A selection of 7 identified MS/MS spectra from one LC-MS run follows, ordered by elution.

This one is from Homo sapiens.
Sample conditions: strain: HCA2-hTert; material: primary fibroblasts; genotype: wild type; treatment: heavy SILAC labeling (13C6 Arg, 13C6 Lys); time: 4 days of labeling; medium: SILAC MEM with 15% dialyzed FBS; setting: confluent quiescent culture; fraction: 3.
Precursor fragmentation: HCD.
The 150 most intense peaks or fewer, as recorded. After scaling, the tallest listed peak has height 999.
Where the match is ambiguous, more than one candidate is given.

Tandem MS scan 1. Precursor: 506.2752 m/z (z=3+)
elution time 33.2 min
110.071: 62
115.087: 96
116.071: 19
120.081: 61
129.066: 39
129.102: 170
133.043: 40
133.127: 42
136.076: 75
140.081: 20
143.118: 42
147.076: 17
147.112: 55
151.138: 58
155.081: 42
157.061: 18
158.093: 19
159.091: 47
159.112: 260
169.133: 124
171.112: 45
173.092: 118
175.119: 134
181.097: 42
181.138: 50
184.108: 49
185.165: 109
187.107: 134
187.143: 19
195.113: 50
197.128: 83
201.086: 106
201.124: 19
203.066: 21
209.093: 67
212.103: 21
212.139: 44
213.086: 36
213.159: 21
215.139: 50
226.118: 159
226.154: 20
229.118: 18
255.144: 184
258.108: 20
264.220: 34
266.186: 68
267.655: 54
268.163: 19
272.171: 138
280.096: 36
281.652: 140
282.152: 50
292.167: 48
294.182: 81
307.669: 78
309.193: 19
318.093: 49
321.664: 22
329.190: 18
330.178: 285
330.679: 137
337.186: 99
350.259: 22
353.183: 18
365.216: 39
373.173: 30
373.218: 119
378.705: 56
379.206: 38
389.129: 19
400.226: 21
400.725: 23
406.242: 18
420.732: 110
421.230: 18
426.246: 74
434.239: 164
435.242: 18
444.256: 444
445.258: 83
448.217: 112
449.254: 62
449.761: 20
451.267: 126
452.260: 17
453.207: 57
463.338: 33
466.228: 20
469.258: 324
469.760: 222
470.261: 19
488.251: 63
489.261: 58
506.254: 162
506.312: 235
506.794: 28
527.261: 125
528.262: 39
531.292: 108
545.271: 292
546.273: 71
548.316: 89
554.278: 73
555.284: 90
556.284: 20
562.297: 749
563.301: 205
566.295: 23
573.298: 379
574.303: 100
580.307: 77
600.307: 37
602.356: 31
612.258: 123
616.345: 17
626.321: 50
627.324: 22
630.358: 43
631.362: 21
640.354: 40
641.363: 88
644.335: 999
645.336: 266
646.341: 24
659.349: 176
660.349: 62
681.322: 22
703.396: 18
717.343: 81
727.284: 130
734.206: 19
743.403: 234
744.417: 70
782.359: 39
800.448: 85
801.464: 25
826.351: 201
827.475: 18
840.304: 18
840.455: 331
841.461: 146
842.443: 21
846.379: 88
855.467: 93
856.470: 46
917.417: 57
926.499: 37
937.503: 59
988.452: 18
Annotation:
y1	175.119
y2	272.171
y3	373.218
y4	444.256
y5	573.298
y6	644.335
y7	743.403
y8	840.455
y8(2+)	420.732
y9	937.503
y9(2+)	469.258
b5	580.307
y1-NH3	158.093
y2-NH3	255.144
y4-H2O	426.246
y5-H2O	555.284
y6-H2O	626.321
b2-H2O	209.093
b3-H2O	337.186
b4-H2O	434.239
b5-H2O	562.297
b5-H2O(2+)	281.652
b6-H2O	659.349
b6-H2O(2+)	330.178
b7-H2O(2+)	378.705
b8-H2O	855.467
b9-H2O	926.499
internal VA-CO	143.118
internal AT-H2O	155.081
internal PV-CO	169.133
internal VA	171.112
internal AT	173.092
internal PP	195.113
internal PV	197.128
internal AE	201.086
internal PQ	226.118
internal PK	226.154
internal PVA	268.163
internal PPV	294.182
internal PPVA	365.216
internal AEAT	373.173
internal PKPQ	451.267
internal PKPQP	548.316
b5-H2O(2+) isotope	282.152
b6-H2O(2+) isotope	330.679
b7-H2O(2+) isotope	379.206
y8(2+) isotope	421.230
b4-H2O isotope	435.242
y4 isotope	445.258
y9(2+) isotope	469.760
y9(2+) 2nd isotope	470.261
y5-H2O isotope	556.284
b5-H2O isotope	563.301
y5 isotope	574.303
y6-H2O isotope	627.324
y6 isotope	645.336
y6 2nd isotope	646.341
b6-H2O isotope	660.349
y8 isotope	841.461
b8-H2O isotope	856.470
Best hit: EPKPQPPVAEATPR
Est. probability: 0.99
Also possible: none close
Mods: none
Chemical formula: C67H109N19O21
Taxon: Homo sapiens
Neutral mass: 1515.804 Da

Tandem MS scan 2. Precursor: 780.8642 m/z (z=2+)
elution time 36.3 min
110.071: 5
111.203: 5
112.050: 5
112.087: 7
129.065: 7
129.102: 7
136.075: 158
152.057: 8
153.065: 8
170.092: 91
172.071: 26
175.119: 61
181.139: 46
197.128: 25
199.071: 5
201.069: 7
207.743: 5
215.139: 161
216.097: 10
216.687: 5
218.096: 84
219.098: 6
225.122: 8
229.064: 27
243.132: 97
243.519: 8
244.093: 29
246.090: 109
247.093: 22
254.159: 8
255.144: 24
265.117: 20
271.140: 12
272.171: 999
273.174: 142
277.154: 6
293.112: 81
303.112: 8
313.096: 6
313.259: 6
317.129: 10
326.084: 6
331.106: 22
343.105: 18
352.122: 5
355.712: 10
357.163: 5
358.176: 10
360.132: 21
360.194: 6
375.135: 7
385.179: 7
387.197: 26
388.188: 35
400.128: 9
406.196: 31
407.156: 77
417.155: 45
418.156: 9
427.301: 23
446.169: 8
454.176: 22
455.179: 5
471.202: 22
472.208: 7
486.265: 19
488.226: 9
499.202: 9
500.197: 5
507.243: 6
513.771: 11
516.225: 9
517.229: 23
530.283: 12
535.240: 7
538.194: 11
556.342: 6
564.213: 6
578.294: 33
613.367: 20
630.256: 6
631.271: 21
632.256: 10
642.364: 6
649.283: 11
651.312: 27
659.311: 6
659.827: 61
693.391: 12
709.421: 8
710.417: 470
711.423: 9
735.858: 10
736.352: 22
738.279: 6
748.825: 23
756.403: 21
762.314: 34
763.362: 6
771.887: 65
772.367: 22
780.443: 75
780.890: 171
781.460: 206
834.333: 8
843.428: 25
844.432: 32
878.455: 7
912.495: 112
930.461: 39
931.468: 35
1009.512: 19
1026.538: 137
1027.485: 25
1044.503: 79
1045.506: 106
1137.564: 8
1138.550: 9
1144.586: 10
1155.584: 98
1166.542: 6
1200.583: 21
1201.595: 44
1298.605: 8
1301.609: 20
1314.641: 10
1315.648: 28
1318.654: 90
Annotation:
y1	175.119
y2	272.171
y3	387.197
y4	486.265
y7	756.403
y8	843.428
y9	930.461
y10	1044.503
y12	1200.583
y13	1314.641
b2	246.090
b3	360.132
b4	417.155
b5	516.225
y2-H2O	254.159
y2-NH3	255.144
y10-NH3	1027.485
b2-NH3	229.064
b3-NH3	343.105
b4-NH3	400.128
a2	218.096
a5	488.226
internal NGV	271.140
internal MNG	303.112
internal NGVN	385.179
R-NH3 immonium	112.087
a2 isotope	219.098
b2 isotope	247.093
y2 isotope	273.174
b4 isotope	418.156
b5 isotope	517.229
y8 isotope	844.432
y9 isotope	931.468
y10 isotope	1045.506
y12 isotope	1201.595
y13 isotope	1315.648
Best hit: NMNGVNSSNGVVDPR isolated at M+1
Est. probability: 0.90
Also possible: none close
Mods: none
Chemical formula: C61H102N22O24S
Taxon: Homo sapiens
Neutral mass: 1559.714 Da (M+1 peak)

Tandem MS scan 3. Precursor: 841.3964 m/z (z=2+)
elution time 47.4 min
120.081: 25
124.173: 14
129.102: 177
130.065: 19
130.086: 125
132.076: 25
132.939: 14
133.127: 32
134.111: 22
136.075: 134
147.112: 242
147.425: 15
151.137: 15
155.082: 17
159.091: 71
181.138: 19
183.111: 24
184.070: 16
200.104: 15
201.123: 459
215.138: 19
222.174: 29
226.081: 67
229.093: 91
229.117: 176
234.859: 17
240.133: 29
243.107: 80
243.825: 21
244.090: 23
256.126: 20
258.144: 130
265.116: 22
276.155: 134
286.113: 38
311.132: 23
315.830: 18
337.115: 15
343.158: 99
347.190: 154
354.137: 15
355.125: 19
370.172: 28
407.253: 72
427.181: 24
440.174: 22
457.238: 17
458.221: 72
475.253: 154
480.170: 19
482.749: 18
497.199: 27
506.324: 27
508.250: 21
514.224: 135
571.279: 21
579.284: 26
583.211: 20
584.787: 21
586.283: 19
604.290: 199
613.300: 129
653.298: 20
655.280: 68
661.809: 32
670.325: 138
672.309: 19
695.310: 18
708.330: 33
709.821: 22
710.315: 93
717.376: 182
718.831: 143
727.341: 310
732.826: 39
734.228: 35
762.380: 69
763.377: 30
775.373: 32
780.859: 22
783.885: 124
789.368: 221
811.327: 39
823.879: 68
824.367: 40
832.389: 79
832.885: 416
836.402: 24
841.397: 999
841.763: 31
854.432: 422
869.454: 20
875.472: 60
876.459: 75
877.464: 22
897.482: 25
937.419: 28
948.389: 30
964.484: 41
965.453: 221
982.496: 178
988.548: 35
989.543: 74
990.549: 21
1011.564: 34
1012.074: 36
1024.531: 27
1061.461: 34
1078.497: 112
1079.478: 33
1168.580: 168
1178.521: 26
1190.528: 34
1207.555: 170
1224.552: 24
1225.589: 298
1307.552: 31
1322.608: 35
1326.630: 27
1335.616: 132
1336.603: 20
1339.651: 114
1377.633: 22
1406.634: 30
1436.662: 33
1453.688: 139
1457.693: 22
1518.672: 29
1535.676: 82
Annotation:
y1	147.112
y2	276.155
y3	347.190
y4	475.253
y5	604.290
y6	717.376
y7	854.432
y8	982.496
y9	1168.580
y9(2+)	584.787
y10	1225.589
y10(2+)	613.300
y11	1339.651
y11(2+)	670.325
y12	1453.688
y12(2+)	727.341
y13(2+)	783.885
b2	229.117
b3	343.158
b5	514.224
b9	1078.497
b10	1207.555
b11	1335.616
b12	1406.634
b13	1535.676
y1-H2O	129.102
y1-NH3	130.086
y2-H2O	258.144
y4-H2O	457.238
y4-NH3	458.221
y5-H2O	586.283
y8-H2O	964.484
y8-NH3	965.453
y8-H2O(2+)	482.749
y11-NH3	1322.608
y11-NH3(2+)	661.809
y12-NH3	1436.662
y12-NH3(2+)	718.831
y13-NH3(2+)	775.373
b4-NH3	440.174
b5-NH3	497.199
b7-NH3	811.327
b8-NH3	948.389
b9-NH3	1061.461
b10-NH3	1190.528
b12-NH3(2+)	695.310
b13-NH3	1518.672
a2	201.123
parent-H2O(2+)	832.389
parent-NH3(2+)	832.885
parent(2+)	841.397
internal QA	200.104
internal NN	229.093
internal NNG	286.113
internal QHLE	508.250
W immonium	159.091
Best hit: DINNGWQHLEQAEK
Est. probability: 0.99
Also possible: none close
Mods: none
Chemical formula: C72H108N22O25
Taxon: Homo sapiens
Neutral mass: 1680.778 Da

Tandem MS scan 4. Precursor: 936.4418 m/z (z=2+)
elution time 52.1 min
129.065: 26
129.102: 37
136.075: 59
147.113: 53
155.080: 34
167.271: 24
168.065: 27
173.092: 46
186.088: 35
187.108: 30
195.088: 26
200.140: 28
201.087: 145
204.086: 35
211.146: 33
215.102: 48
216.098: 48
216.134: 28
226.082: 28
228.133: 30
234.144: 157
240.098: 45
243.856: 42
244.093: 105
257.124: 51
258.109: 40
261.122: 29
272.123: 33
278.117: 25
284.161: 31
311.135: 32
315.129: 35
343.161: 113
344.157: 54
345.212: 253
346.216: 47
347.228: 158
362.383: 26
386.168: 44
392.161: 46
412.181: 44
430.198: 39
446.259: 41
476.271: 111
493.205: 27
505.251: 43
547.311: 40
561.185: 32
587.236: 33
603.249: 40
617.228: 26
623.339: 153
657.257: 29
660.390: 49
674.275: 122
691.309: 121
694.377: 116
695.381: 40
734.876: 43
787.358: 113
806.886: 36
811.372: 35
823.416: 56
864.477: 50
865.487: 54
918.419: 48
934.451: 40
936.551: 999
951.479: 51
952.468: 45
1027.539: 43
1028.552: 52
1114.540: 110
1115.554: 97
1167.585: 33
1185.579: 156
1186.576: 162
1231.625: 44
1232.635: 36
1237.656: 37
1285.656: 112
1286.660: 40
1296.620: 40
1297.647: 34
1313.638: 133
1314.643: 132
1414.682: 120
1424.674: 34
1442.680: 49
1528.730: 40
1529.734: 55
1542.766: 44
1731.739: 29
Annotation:
y1	147.113
y2	234.144
y3	347.228
y4	476.271
y5	623.339
y6	694.377
y7	823.416
y8	951.479
y9	1114.540
y10	1185.579
y11	1313.638
y13	1528.730
b2	215.102
b3	343.161
y1-H2O	129.102
y2-H2O	216.134
y8-NH3	934.451
y11-NH3	1296.620
y12-NH3	1424.674
b4-H2O	412.181
a2	187.108
internal QSQ	344.157
Y immonium	136.075
y6 isotope	695.381
y10 isotope	1186.576
y11 isotope	1314.643
y13 isotope	1529.734
Best hit: VDQSQQAYQEAFEISK isolated at M+1
Est. probability: 0.90
Also possible: none close
Mods: none
Chemical formula: C81H123N21O30
Taxon: Homo sapiens
Neutral mass: 1870.869 Da (M+1 peak)

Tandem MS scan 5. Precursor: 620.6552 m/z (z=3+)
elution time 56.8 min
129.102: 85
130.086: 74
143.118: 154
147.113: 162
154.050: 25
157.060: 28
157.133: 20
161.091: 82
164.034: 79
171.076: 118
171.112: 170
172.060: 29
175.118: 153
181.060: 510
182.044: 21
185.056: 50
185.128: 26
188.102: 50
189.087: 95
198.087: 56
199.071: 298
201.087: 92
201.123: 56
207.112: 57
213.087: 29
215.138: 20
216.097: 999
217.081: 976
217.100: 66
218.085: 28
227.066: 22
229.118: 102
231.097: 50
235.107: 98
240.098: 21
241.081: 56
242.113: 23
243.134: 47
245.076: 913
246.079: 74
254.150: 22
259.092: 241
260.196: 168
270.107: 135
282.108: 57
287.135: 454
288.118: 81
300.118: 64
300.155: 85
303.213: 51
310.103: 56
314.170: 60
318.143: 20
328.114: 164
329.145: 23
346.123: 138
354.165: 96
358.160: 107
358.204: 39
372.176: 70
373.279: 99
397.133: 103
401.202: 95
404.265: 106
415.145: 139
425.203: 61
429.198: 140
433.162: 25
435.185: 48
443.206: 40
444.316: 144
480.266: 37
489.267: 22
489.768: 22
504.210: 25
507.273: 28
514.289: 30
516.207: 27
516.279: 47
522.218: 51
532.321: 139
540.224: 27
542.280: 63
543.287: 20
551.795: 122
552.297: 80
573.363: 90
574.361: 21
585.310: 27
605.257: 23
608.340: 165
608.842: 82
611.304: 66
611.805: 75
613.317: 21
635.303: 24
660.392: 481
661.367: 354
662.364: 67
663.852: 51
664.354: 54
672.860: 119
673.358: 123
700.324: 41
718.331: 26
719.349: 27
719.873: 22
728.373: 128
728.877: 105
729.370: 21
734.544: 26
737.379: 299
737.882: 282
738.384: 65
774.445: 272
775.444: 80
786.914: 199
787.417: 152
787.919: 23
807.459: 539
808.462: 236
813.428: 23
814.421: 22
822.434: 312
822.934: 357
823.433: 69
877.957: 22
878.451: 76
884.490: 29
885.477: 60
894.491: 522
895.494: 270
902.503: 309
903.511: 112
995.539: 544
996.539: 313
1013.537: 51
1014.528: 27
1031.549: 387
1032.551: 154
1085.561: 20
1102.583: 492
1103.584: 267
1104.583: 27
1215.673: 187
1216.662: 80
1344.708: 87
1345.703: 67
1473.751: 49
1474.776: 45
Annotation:
y1	175.118
y2	303.213
y3	404.265
y4	532.321
y5	661.367
y6	774.445
y7	902.503
y8	1031.549
y8(2+)	516.279
y9	1102.583
y9(2+)	551.795
y10	1215.673
y10(2+)	608.340
y11	1344.708
y11(2+)	672.860
y12	1473.751
y12(2+)	737.379
y13(2+)	786.914
y14(2+)	822.434
b2	216.097
b3	287.135
y7-H2O	884.490
y7-NH3	885.477
y8-H2O	1013.537
y8-NH3	1014.528
y8-H2O(2+)	507.273
y9-NH3	1085.561
y11-H2O(2+)	663.852
y12-H2O(2+)	728.373
y14-H2O(2+)	813.428
b2-H2O	198.087
b2-NH3	199.071
b3-NH3	270.107
a2	188.102
internal AVE	300.155
internal ELA	314.170
internal AEQ	329.145
internal EEL-H2O	354.165
internal VEE	358.160
internal EEL	372.176
internal AVEE	429.198
b2 isotope	217.100
y9(2+) isotope	552.297
y10(2+) isotope	608.842
y11-H2O(2+) isotope	664.354
y11(2+) isotope	673.358
y12-H2O(2+) isotope	728.877
y12(2+) isotope	737.882
y12(2+) 2nd isotope	738.384
y6 isotope	775.444
y13(2+) isotope	787.417
y13(2+) 2nd isotope	787.919
y14(2+) isotope	822.934
y14(2+) 2nd isotope	823.433
y7 isotope	903.511
y8 isotope	1032.551
y9 isotope	1103.584
y9 2nd isotope	1104.583
y11 isotope	1345.703
Best hit: SQAVEELAEQLEQTKR isolated at M+1
Est. probability: 0.90
Also possible: none close
Mods: none
Chemical formula: C77H131N23O30
Taxon: Homo sapiens
Neutral mass: 1858.944 Da (M+1 peak)

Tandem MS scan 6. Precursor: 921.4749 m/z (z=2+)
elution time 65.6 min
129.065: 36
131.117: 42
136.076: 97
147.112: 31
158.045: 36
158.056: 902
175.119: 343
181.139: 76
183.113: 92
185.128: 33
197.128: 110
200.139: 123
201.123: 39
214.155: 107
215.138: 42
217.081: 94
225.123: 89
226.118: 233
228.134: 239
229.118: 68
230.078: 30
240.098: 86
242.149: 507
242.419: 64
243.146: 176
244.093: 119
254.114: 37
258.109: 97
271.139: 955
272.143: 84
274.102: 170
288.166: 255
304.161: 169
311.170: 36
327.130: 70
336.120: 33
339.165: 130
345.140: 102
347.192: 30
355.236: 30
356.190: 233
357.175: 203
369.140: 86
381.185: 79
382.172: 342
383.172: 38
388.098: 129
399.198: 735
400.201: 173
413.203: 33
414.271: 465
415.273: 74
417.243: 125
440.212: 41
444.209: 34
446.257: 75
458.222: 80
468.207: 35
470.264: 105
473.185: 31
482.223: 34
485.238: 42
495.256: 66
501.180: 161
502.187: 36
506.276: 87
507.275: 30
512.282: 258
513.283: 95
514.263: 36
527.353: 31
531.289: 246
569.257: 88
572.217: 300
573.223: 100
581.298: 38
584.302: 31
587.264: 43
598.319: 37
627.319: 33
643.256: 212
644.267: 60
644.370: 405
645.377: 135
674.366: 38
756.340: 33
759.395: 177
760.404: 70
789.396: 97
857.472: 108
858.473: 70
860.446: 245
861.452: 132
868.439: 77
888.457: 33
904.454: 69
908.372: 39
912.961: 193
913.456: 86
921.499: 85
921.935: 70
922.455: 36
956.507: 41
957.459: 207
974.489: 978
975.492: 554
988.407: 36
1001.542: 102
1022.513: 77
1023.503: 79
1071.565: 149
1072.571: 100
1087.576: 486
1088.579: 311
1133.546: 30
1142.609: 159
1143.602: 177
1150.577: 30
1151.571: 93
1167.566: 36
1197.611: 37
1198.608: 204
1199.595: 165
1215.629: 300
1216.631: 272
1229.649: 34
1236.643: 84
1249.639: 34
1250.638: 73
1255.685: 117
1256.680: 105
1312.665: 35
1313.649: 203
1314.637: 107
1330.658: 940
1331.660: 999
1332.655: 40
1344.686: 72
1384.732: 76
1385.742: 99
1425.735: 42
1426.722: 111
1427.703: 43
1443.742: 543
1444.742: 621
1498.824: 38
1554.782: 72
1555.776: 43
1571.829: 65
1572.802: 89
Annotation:
y1	175.119
y2	304.161
y3	417.243
y4	531.289
y5	644.370
y6	759.395
y7	860.446
y8	974.489
y9	1087.576
y10	1215.629
y11	1330.658
y12	1443.742
b1	158.056
b2	271.139
b3	399.198
b4	512.282
y4-NH3	514.263
y8-NH3	957.459
y10-H2O	1197.611
y10-NH3	1198.608
y12-H2O	1425.735
y12-NH3	1426.722
y13-NH3	1554.782
b2-NH3	254.114
b3-H2O	381.185
b3-NH3	382.172
b4-NH3	495.256
a2	243.146
parent-NH3(2+)	912.961
internal IN-CO	200.139
internal ID-CO	201.123
internal LQ-CO	214.155
internal TD	217.081
internal IN	228.134
internal ID	229.118
internal LQ	242.149
internal DQ	244.093
internal LQI	355.236
internal QIN	356.190
internal QID	357.175
internal INTD	444.209
internal QIDQ	485.238
b2 isotope	272.143
b3-NH3 isotope	383.172
b3 isotope	400.201
b4 isotope	513.283
y5 isotope	645.377
y6 isotope	760.404
y7 isotope	861.452
parent-NH3(2+) isotope	913.456
y8 isotope	975.492
y9 isotope	1088.579
y10 isotope	1216.631
y11 isotope	1331.660
y11 2nd isotope	1332.655
y12 isotope	1444.742
y13-NH3 isotope	1555.776
Best hit: [Carbamyl]-NLQIDQINTDLNLER
Est. probability: 0.99
Also possible: none close
Mods: carbamylation on the N-terminus
Chemical formula: C76H128N24O29
Taxon: Homo sapiens
Neutral mass: 1840.935 Da

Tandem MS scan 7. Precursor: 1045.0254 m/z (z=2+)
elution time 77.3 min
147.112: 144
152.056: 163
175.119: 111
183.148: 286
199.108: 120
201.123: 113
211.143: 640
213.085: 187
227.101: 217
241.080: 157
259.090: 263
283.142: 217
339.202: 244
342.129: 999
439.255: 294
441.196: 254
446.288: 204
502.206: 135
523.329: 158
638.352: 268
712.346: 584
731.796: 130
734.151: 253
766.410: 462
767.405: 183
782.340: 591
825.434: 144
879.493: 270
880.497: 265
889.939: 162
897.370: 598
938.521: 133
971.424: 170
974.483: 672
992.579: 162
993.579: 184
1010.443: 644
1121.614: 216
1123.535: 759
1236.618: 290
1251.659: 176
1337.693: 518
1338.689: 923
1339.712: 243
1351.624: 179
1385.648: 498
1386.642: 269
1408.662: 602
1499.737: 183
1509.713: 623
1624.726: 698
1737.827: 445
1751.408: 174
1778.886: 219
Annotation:
y1	175.119
y7	782.340
y8	897.370
y9	1010.443
y10	1123.535
y11	1236.618
y12	1351.624
y13	1408.662
y14	1509.713
y15	1624.726
y16	1737.827
y18(2+)	974.483
a2	211.143
internal PLLD	439.255
Best hit: [Acetyl]-VPLLDTGDIIIDGGNSEYR
Est. probability: 0.99
Also possible: none close
Mods: acetylation on the N-terminus
Chemical formula: C91H145N23O33
Taxon: Homo sapiens
Neutral mass: 2088.036 Da